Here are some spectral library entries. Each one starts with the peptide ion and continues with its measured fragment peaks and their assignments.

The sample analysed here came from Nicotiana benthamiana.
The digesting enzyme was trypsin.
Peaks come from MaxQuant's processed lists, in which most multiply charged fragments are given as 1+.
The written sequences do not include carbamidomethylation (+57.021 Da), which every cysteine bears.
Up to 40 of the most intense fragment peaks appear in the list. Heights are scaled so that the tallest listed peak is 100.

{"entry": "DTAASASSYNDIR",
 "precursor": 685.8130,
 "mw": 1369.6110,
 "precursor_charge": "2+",
 "peak_mz": [1012.469,854.400,270.109,925.437,1083.507,288.119,199.071,288.203,767.368,359.156,175.119,680.337,189.087,217.082,1154.542,428.177,994.457,410.168,340.187,1065.496,143.081,446.187,212.103,357.139,228.098,571.317,230.114,144.066,159.077,517.274,173.092,216.098,136.076,499.216,339.130,244.130,115.087,401.168,283.141,517.226],
 "ab": [100.0,78.6,61.4,54.4,44.2,38.5,34.6,33.7,27.2,14.8,14.1,14.0,13.2,12.6,11.9,9.8,8.7,8.2,5.7,5.4,5.0,4.7,4.6,4.5,4.5,4.4,4.4,4.3,4.2,3.9,3.8,3.6,3.5,3.1,3.0,2.9,2.8,2.7,2.6,2.6],
 "assignment": ["y9","y7","b3-H2O","y8","y10","b3","b2-H2O","y2","y6","b4","y1","y5","a2","b2","y11","b5-H2O","y9-H2O","","","y10-H2O","int. AA","b5","int. AAS-H2O","","","","int. AAS","","int. AS","y4","int. TA","","Y immonium","b6-H2O","","int. TAA","int. AA-CO","","","b6"]}
Conf.: 99%

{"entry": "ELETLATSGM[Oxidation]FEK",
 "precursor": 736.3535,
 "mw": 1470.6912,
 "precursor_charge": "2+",
 "peak_mz": [886.396,928.491,215.139,828.492,815.349,185.165,932.433,822.397,1260.607,714.311,316.114,243.134,1407.678,213.160,727.341,175.119,883.484,187.071,437.202,455.211,147.113,129.102,102.055,1084.584,803.384,314.099,120.081,1100.530,999.477,244.165,159.076,727.857,1159.560,197.128,1229.561,444.172,1045.514,213.087,1155.614,136.075],
 "ab": [100.0,73.7,66.9,66.5,61.9,52.5,43.0,42.2,41.8,40.2,40.0,39.4,38.4,37.9,37.8,37.4,36.7,36.2,36.2,34.3,33.7,33.7,31.5,31.5,31.4,29.0,28.2,28.1,27.1,27.0,26.4,25.6,25.5,25.2,24.4,23.9,23.2,22.3,20.9,20.5],
 "assignment": ["y8","","a2","","y7","","","y8-CH4SO","","y6","","b2","","","precursor-H2O²⁺","","","","","b4-H2O","y1","y1-H2O","a1","","","","F immonium","y10","y9","","","","","","y11","","","","",""]}
Conf.: 99%